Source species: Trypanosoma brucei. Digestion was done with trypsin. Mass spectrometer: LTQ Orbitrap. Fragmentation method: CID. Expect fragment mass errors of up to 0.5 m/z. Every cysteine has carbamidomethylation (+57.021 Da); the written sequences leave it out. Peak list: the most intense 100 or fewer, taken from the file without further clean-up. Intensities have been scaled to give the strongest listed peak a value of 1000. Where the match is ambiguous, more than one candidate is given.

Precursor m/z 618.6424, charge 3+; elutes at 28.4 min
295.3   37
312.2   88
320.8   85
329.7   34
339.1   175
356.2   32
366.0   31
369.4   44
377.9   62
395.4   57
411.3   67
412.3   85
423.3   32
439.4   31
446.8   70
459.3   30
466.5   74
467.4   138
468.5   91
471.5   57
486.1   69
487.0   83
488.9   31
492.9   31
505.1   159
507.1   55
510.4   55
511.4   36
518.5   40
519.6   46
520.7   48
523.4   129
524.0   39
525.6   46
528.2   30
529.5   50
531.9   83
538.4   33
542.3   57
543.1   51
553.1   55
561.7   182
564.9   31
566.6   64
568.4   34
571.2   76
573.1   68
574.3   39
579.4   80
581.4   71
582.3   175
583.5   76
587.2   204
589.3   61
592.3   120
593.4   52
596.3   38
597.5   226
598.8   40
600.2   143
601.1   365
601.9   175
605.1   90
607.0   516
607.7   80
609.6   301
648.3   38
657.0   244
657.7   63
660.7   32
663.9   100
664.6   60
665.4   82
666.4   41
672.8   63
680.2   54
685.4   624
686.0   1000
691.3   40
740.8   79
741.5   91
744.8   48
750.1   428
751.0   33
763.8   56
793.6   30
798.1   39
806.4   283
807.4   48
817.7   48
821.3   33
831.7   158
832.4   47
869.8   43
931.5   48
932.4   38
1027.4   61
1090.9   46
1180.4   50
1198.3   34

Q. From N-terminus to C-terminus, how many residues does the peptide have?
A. Length: 16 residues.

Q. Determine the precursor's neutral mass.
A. 1852.905 Da, calculated as (m/z − 1.00728) × 3.

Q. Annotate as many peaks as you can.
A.
  312.2 y2
  411.3 y3
  510.4 y4
  931.5 y7
  523.4 y8++
  657.0 y11++
  685.4 y12++
  750.1 y13++
  806.4 y14++
  356.2 b3
  339.1 b3-NH3
  582.3 b6-NH3
  663.9 b12-H2O++

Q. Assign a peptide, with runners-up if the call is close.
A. QNLEGGPINCNFVVHR, very high

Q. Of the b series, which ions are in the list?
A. b3.

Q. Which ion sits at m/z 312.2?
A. The ion y2 accounts for m/z 312.2: the last 2 residues (HR), charge 1+.

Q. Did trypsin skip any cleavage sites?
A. No missed sites.

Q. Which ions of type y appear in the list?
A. y2, y3, y4, y7, y8, y11, y12, y13 and y14.